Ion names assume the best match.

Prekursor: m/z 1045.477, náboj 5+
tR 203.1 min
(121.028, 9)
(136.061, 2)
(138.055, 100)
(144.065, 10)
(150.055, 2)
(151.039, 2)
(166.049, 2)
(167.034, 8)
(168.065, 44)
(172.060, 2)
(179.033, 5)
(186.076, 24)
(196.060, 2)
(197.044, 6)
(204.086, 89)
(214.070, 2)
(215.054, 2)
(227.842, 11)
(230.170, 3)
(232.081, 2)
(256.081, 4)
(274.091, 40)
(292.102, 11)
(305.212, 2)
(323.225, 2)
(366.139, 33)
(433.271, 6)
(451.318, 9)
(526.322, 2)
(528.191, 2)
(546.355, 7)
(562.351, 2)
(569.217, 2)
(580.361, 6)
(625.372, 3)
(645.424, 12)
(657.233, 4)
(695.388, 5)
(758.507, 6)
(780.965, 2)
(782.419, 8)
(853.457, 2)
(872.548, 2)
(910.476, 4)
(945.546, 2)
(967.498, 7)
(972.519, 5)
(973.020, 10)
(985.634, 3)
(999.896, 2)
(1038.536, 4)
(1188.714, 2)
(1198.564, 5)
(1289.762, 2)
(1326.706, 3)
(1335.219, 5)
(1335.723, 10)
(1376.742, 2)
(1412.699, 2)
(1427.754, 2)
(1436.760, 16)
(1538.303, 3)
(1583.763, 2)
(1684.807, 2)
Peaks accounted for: 451.32 is y(1) +K[TMTpro]; 580.36 is y(2) +E; 695.39 is y(3) +D; 782.42 is y(4) +S; 853.46 is y(5) +A; 910.48 is y(6) +G; 967.50 is y(7) +G; 1038.54 is y(8) +A; 1198.56 is y(9) +C[Carbamidomethyl]; 1412.70 is y(11) +TL; 1583.76 is y(13) +GN; 1684.81 is y(14) +T; 433.27 is b(1) +[TMTpro]-Q; 546.36 is b(2) +L; 645.42 is b(3) +V; 758.51 is b(4) +L; 872.55 is b(5) +N; 985.63 is b(6) +L; 562.35 is y(2)-H2O; 138.06 is oxonium HexNAc fragment; 144.07 is oxonium HexNAc fragment; 168.07 is oxonium HexNAc-2H2O; 186.08 is oxonium HexNAc-H2O; 204.09 is oxonium HexNAc; 274.09 is oxonium NeuAc-H2O; 292.10 is oxonium NeuAc; 366.14 is oxonium HexHexNAc; 528.19 is oxonium Hex2HexNAc; 657.23 is oxonium HexHexNAcNeuAc; 1335.22 is Y0^2; 1436.76 is Y1^2; 1538.30 is Y2^2; 305.21 is whole tag; 1335.72 is Y0^2 iso1
Best match: [TMTpro]-QLVLNLTGNTLC[Carbamidomethyl]AGGASDEK[TMTpro], glycosylated (about 2554 Da of glycan, composition uncertain) (0.90)
Precursor neutral mass: 5222.349 Da

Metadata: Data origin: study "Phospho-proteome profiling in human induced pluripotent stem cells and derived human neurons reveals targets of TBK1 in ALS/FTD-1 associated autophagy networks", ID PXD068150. The analysed material came from Homo sapiens. Cell pellets lysed in guanidine HCl, reduced, alkylated, LysC/trypsin digested, TMTpro 18-plex labelled and pooled; TiO2 phosphopeptide enrichment with flow-through kept; high-pH reversed-phase fractionation; Orbitrap LC-MS/MS with HCD MS2. Recorded for this sample: method: TMTpro 18-plex, Orbitrap HCD MS2. Proteolytic enzyme: trypsin. Spectra were acquired by HCD fragmentation.